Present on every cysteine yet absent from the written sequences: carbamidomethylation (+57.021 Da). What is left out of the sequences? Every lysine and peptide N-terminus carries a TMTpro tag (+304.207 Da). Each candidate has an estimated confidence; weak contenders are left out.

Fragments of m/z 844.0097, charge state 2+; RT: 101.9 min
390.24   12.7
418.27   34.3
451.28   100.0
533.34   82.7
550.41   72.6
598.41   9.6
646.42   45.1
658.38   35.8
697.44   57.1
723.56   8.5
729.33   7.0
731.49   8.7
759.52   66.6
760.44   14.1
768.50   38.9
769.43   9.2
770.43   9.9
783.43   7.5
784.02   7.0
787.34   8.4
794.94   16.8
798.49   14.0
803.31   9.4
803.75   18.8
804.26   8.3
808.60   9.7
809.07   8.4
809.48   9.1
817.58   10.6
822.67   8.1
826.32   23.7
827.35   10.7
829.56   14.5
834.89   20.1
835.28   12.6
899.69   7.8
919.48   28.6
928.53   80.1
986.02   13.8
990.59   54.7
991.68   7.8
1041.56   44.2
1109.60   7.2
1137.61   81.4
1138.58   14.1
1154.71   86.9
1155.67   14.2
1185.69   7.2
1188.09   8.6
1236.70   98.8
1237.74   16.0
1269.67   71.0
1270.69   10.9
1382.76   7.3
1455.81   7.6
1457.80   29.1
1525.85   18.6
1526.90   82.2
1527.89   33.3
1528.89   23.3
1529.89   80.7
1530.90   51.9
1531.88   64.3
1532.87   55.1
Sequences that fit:
- IDLLCAFVK (confidence 99%)
PTMs: only the fixed ones
Elemental formula: C66[13C]14H133N13[15N]4O19S
Theoretical neutral mass: 1686.0035 Da
Precursor mass error: +0.8 ppm
Cleavages seen: 8 of 8
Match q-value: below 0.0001
Organism: Streptomyces formicae
Neutral mass: 1686.005 Da
Residues the ladder does not order: none
What each peak is: y1 (451.28); b8 (1236.70); y7 (1154.71); b2 (533.34); b7 (1137.61); y5 (928.53); y2 (550.41); y8 (1269.67); b4 (759.52); y3 (697.44); b6 (990.59); b3 (646.42); y6 (1041.56); y4 (768.50); b1 (418.27); b5 (919.48); parent-H2O++ (834.89); b8 M+1 (1237.74); y7 M+1 (1155.67); b4 M+1 (760.44); b7 M+1 (1138.58); a1 (390.24); y8 M+1 (1270.69); y4 M+1 (769.43); a4 (731.49); b6 M+1 (991.68); a7 (1109.60)

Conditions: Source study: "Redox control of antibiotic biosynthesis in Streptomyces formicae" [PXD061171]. Sampled organism(s): Streptomyces formicae. Recorded for this sample: material: whole-cell biomass; medium: SFM agar; time: 5 days growth. The protein sample was treated with trypsin for digestion. Which instrument and fragmentation? Orbitrap Eclipse and CID. Expect fragment mass errors of up to 0.5 m/z.